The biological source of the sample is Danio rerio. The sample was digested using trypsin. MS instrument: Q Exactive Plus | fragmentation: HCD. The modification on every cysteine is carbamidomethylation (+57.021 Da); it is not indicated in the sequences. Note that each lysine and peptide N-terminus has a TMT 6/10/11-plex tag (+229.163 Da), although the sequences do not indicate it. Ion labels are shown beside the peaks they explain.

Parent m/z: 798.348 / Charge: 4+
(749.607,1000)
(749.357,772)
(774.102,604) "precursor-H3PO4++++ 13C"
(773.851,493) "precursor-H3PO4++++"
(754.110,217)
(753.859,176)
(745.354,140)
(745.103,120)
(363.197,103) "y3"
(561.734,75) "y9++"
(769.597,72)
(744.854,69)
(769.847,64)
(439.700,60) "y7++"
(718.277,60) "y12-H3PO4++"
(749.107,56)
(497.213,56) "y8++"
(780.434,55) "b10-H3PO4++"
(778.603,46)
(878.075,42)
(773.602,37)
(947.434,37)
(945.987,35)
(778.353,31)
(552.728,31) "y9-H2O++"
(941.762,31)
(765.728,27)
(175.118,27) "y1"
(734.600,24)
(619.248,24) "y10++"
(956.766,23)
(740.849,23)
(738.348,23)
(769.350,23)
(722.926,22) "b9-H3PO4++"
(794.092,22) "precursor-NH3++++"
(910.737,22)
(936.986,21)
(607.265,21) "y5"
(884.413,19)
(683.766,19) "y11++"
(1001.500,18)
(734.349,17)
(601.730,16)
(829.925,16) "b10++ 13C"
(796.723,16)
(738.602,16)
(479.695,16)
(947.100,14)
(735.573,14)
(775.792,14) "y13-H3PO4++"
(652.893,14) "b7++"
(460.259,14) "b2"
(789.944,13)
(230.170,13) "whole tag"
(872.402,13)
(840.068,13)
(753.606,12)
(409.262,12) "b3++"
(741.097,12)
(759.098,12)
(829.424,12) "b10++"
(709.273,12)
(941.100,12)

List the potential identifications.
TEKPPHRAS(ph)DS(ph)EDEDRDEDTSR
Match confidence: 0.99
Competing matches: none found

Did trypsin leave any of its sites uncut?
Missed cleavage count: 2; located after R7 and R16.

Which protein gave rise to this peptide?
Tetratricopeptide repeat domain 4 (ttc4, Q6IQE3), residues 236 to 257.